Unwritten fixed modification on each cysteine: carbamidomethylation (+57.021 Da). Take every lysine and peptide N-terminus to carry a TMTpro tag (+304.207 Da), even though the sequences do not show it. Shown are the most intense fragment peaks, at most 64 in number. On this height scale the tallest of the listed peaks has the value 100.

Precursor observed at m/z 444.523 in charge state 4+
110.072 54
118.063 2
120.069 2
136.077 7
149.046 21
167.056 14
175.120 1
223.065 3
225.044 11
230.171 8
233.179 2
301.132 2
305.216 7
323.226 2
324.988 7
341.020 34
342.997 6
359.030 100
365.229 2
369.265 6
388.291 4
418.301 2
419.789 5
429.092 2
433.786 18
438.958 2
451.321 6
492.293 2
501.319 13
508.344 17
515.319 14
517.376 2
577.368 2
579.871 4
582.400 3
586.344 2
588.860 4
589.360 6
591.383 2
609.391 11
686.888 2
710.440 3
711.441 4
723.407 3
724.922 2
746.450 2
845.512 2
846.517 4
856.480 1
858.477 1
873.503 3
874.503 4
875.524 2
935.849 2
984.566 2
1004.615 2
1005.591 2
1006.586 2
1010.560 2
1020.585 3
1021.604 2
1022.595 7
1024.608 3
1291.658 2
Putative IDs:
  KEYHTGK (0.99)
PTMs: only the fixed ones
Calculated mass: 1774.0559 Da
Share of listed intensity explained: 30%
Cleavages seen: 6 of 6
Measured neutral mass: 1774.063 Da
Fragment assignments: y1 = 451.32, y2 = 508.34, y3 = 609.39, y4 = 746.45, b1²⁺ = 369.27, b2²⁺ = 433.79, b3²⁺ = 515.32, y3-H2O = 591.38, immonium H = 110.07, immonium Y = 136.08, tag ion = 305.22

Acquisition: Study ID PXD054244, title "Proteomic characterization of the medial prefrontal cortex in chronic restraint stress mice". Species of origin: Mus musculus. The enzyme used for digestion was trypsin. The instrument was Orbitrap Fusion Lumos.